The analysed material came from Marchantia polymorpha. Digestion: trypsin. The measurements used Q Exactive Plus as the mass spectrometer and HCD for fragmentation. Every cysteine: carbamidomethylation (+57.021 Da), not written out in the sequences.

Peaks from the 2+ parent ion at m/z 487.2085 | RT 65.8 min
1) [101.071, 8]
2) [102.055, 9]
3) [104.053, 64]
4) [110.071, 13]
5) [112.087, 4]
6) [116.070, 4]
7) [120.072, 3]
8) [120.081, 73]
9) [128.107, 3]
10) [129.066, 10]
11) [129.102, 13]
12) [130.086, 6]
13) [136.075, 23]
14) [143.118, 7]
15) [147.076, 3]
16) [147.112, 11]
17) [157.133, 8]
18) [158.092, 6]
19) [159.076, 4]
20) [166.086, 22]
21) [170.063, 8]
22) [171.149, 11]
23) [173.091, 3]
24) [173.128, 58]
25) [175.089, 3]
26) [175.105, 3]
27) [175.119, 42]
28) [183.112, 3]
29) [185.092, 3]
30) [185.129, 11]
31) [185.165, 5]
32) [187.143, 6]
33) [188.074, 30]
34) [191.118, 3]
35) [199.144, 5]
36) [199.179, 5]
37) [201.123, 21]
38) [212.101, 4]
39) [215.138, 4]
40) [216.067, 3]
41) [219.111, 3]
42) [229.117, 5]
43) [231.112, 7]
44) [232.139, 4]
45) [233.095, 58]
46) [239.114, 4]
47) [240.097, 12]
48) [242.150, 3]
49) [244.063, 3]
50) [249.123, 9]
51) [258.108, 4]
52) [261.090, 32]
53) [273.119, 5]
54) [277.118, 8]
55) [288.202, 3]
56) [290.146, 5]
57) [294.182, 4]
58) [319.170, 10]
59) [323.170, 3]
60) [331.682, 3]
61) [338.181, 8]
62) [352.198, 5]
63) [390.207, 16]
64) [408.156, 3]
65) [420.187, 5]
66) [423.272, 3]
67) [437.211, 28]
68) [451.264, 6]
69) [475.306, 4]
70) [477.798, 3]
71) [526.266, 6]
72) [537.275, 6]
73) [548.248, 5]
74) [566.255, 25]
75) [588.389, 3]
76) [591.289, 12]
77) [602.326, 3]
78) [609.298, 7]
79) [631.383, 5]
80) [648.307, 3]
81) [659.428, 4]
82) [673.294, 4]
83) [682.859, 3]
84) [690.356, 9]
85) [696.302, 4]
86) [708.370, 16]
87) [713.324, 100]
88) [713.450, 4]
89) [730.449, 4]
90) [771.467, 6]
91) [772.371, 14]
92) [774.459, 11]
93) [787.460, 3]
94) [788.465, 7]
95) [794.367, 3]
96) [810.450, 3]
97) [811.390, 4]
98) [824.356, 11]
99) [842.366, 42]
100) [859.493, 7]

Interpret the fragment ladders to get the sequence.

The precursor at m/z 487.2085, charge 2+, has a neutral mass of 972.402 Da.

y series, read from the C-terminus, starting from water plus a proton (19.018):
y1 175.119: +156.101 = R
y2 290.146: +115.027 = D
y3 437.211: +147.065 = F
y4 566.255: +129.044 = E
y5 713.324: +147.069 = F
y6 842.366: +129.042 = E
From the last y ion up to MH+: 131.04 = M

b ions: N-terminus first, starting mass one proton (1.007):
b2 261.090: +260.083 = a mass that would fit E + M
b3 408.156: +147.066 = F

It matches MEFEFDR, which is 972.401 Da by calculation.

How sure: firm, 99%
Fragment assignments:
102.055  imm. E
104.053  imm. M
112.087  imm. R-17
120.081  imm. F
158.092  y1-17
175.119  y1
233.095  a2
249.123  EF-28 internal
261.090  b2
273.119  y2-17
277.118  EF internal
290.146  y2
408.156  b3
420.187  y3-17
437.211  y3
548.248  y4-18
566.255  y4
696.302  y5-17
713.324  y5
824.356  y6-18
842.366  y6